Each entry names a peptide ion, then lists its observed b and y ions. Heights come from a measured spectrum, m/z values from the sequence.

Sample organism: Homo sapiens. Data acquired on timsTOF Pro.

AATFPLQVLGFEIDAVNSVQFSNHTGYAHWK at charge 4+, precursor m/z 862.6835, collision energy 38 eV
244.129 = 100 = b3
391.198 = 50 = b4
470.251 = 23 = y3
488.250 = 35 = b5
601.334 = 58 = b6
729.393 = 51 = b7
738.344 = 47 = y12 2+
787.879 = 31 = y13 2+
828.461 = 27 = b8
888.416 = 96 = y15 2+
937.950 = 74 = y16 2+
941.545 = 60 = b9
973.469 = 42 = y17 2+
998.567 = 60 = b10
1030.982 = 44 = y18 2+
1087.524 = 60 = y19 2+
1145.635 = 84 = b11
1200.554 = 39 = y10

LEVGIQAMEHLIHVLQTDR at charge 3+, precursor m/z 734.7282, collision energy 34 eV
243.134 = 44 = b2
399.224 = 15 = b4
434.735 = 62 = y7 2+
512.308 = 59 = b5
616.349 = 43 = y10 2+
632.336 = 56 = y5
640.366 = 25 = b6
667.860 = 47 = b12 2+
680.870 = 63 = y11 2+
731.405 = 52 = y6
746.390 = 100 = y12 2+
781.909 = 41 = y13 2+
845.938 = 84 = y14 2+
868.464 = 67 = y7
930.991 = 58 = y16 2+
980.525 = 92 = y17 2+
1045.047 = 52 = y18 2+
1094.632 = 65 = y9
1108.546 = 29 = b10
1231.691 = 34 = y10
1360.733 = 14 = y11

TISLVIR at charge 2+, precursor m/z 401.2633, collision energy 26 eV
288.203 = 31 = y2
387.271 = 29 = y3
500.355 = 39 = y4
587.388 = 100 = y5
700.472 = 35 = y6

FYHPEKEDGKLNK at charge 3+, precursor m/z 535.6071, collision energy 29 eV
273.129 = 50 = b4 2+
374.240 = 48 = y3
448.198 = 40 = b3
466.264 = 40 = y8 2+
552.243 = 22 = b9 2+
559.356 = 49 = y5
579.312 = 100 = y10 2+
647.841 = 44 = y11 2+
674.383 = 50 = y6
729.373 = 53 = y12 2+
802.388 = 31 = b6
803.426 = 29 = y7
931.521 = 13 = y8
1060.563 = 41 = y9
1157.616 = 31 = y10

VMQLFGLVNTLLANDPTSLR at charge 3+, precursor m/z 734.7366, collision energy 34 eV
359.175 = 30 = b3
472.259 = 49 = b4
573.336 = 56 = y5
600.833 = 62 = y11 2+
619.327 = 47 = b5
676.349 = 48 = b6
688.362 = 54 = y6
707.388 = 6 = y13 2+
789.433 = 59 = b7
802.405 = 57 = y7
873.442 = 65 = y8
888.501 = 59 = b8
986.527 = 100 = y9
986.547 = 38 = y18 2+
1099.611 = 33 = y10
1103.592 = 37 = b10
1216.676 = 40 = b11
1329.760 = 38 = b12

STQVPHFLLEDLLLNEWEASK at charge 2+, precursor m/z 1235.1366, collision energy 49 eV
416.214 = 55 = b4
797.394 = 56 = b7
976.473 = 55 = y8
1152.605 = 100 = b10
1317.668 = 65 = y11

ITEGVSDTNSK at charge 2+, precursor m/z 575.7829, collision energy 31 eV
348.188 = 77 = y3
449.235 = 32 = y4
500.271 = 73 = b5
564.262 = 54 = y5
651.294 = 100 = y6
803.378 = 6 = b8
807.384 = 66 = y8
936.427 = 54 = y9
1037.475 = 79 = y10

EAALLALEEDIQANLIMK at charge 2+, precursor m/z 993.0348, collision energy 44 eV
385.208 = 42 = b4
498.292 = 23 = b5
504.321 = 49 = y4
569.329 = 57 = b6
618.364 = 31 = y5
682.413 = 34 = b7
689.401 = 38 = y6
811.456 = 66 = b8
817.460 = 55 = y7
930.544 = 100 = y8
1045.571 = 35 = y9
1055.526 = 60 = b10
1303.656 = 28 = y11
1367.705 = 12 = b13
1487.777 = 48 = y13

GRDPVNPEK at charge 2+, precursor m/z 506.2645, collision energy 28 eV
276.155 = 43 = y2
373.208 = 30 = y3
487.251 = 34 = y4
525.278 = 54 = b5
639.321 = 100 = b6
683.372 = 45 = y6
865.416 = 74 = b8

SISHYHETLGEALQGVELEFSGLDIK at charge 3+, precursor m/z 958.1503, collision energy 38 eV
588.278 = 67 = b5
719.852 = 100 = b13 2+
725.337 = 92 = b6
812.392 = 12 = b15 2+
874.459 = 71 = y16 2+
908.472 = 64 = y8
982.989 = 42 = b18 2+
1021.556 = 27 = y9
1150.599 = 60 = y10
1164.561 = 57 = b21 2+
1249.614 = 18 = b23 2+
1306.689 = 32 = y12
1325.612 = 52 = b12
1363.669 = 60 = b25 2+

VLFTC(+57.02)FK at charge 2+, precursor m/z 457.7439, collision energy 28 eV
294.181 = 44 = y2
454.212 = 50 = y3
555.260 = 42 = y4
702.328 = 100 = y5
815.412 = 40 = y6